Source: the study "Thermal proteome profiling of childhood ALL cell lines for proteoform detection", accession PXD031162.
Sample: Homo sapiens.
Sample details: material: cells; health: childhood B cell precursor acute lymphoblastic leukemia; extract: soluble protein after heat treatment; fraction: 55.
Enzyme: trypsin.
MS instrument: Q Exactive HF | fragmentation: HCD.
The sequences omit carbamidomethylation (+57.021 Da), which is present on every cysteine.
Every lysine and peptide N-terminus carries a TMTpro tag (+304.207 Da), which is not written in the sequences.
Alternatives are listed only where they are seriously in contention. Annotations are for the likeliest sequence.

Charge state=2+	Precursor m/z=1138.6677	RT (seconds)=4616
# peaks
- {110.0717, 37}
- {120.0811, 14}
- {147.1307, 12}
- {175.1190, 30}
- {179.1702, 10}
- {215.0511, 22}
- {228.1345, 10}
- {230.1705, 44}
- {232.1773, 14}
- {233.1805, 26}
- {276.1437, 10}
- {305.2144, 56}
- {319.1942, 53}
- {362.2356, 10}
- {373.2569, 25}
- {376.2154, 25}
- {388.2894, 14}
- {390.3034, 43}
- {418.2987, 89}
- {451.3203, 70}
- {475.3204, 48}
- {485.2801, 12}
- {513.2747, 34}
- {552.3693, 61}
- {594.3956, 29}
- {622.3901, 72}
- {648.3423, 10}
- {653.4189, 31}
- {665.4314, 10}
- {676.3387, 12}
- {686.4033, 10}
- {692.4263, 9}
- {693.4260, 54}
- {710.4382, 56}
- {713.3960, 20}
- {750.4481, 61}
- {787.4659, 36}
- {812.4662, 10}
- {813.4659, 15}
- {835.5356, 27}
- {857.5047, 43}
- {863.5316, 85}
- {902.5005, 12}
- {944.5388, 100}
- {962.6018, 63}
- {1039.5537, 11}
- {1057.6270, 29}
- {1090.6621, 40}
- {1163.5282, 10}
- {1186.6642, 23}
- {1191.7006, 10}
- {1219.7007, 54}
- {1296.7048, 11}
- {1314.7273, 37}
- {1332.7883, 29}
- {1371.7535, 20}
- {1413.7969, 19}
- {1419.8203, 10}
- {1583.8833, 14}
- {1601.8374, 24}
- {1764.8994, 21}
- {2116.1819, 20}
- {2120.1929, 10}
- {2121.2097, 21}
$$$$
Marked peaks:
120.08	immonium F
228.13	int. VQ
305.21	tag ion
390.30	a1
418.30	b1
451.32	y1
475.32	b2
552.37	y2
594.40	a3
622.39	b3
653.42	y3
665.43	a4
692.43	y4-H2O
693.43	b4
710.44	y4
750.45	b5
835.54	a6
857.50	y5
863.53	b6
944.54	y6
962.60	b7
1057.63	y7
1090.66	b8
1186.66	y8
1191.70	a9
1219.70	b9
1296.70	y9-H2O
1314.73	y9
1332.79	b10
1413.80	y10
1419.82	b11
Likeliest peptide: LGFAGLVQEISFGTTK - 99%
Modifications: only the fixed ones
Elemental formula: C93[13C]14H172N20[15N]4O29
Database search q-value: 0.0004
Protein: T-complex protein 1 subunit epsilon (CCT5, P48643)
Residues whose order the peaks leave open: none